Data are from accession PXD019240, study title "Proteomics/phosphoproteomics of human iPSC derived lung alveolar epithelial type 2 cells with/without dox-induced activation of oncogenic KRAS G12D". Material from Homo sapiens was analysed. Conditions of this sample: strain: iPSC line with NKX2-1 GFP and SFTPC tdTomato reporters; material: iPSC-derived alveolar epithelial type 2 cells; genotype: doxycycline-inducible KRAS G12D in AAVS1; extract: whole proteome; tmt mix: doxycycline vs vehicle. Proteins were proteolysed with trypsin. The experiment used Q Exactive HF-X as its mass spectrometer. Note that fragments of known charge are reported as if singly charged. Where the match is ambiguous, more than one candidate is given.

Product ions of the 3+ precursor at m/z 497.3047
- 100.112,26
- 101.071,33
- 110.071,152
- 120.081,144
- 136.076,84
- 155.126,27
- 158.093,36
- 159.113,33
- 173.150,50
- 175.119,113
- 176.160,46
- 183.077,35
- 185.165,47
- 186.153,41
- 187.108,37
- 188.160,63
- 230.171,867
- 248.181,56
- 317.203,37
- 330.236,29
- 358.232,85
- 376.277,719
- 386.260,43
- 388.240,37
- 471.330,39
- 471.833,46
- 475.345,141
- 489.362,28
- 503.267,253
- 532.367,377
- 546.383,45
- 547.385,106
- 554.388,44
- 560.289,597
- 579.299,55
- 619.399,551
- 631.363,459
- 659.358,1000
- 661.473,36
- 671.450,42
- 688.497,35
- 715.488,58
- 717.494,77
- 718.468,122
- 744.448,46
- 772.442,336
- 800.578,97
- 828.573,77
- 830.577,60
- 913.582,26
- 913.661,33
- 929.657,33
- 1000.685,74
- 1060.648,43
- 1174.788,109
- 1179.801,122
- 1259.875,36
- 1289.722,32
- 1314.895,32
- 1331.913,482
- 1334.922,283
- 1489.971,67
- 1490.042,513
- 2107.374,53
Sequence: (+229.16)-SADGVIVSGVK(+229.16)
ID confidence: near certain
Modified residues: a TMT 6/10/11-plex tag on the N-terminus and a TMT 6/10/11-plex tag on K11; Theoretical neutral mass: 1488.8917 Da; Error: +0.4 ppm; Intensity explained: 59%; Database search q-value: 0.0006; Protein match: Sorting nexin-6 (SNX6, Q9UNH7); Location: 194-204; Species: Homo sapiens; Precursor neutral mass: 1488.892 Da; Residues whose order the peaks leave open: none
Labelled peaks: b5 at 659.358; cleaved tag at 230.171; y1 at 376.277; b4 at 560.289; y4 at 619.399; a5 at 631.363; y3 at 532.367; b6 at 772.442; b3 at 503.267; y2 at 475.345; y5 at 718.468; a6 at 744.448; b2 at 388.240; internal VS at 187.108; b1 at 317.203; internal VS-CO at 159.113